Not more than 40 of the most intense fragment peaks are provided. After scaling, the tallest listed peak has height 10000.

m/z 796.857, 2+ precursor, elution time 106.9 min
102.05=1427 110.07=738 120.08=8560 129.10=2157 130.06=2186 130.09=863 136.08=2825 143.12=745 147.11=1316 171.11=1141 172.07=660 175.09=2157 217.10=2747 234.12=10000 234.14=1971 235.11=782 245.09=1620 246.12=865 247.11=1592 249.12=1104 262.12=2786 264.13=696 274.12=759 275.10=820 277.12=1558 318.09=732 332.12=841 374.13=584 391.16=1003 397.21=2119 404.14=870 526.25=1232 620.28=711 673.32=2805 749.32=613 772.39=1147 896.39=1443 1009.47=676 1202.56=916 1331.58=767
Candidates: {"QYEYLFEMENAR": "90%"}
Modified residues: none
Intensity explained: 28%
Backbone bonds with an ion: 4 of 11
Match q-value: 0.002
Marked peaks:
102.05 immonium E
120.08 immonium F
136.08 immonium Y
264.13 a2
274.12 b2-H2O
275.10 b2-NH3
404.14 b3-NH3
620.28 y5
749.32 y6
896.39 y7
1009.47 y8

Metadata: The proteins were cleaved with trypsin. Mass spectrometer Q Exactive, fragmentation HCD.